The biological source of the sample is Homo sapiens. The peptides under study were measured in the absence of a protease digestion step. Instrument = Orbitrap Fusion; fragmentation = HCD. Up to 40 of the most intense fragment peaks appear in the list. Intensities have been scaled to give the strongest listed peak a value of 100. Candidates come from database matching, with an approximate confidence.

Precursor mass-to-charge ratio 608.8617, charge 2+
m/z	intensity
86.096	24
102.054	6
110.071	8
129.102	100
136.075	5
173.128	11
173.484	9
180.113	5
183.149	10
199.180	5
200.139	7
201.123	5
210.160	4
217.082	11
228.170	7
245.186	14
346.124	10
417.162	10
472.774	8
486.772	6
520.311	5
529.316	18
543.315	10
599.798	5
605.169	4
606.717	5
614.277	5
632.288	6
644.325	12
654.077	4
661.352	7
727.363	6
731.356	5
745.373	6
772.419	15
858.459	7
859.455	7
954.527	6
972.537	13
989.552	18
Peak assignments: 245.19 (y(2) +LL), 989.55 (y(9)), 228.17 (b(2) +KV), 644.33 (b(6)), 772.42 (b(7) +K), 859.46 (b(8) +S), 972.54 (b(9) +I), 486.77 (b(9)^2), 543.32 (b(10)^2 +L), 210.16 (b(2)-H2O), 954.53 (b(9)-H2O), 346.12 (int SEE), 417.16 (int SEEA), 86.10 (immonium L/I), 102.05 (immonium E)
Top hit: KVSEEAKSILL
Posterior probability: 99%
Formula: C54H97N13O18 | Share of listed intensity explained: 38% | Backbone bonds with an ion: 6 of 10 | Protein: E3 ubiquitin-protein ligase RNF213 (RNF213, Q63HN8) | Position in protein: 3249-3259 | Organism: Homo sapiens | Stretches of unproven order: K1-V2, S3-A6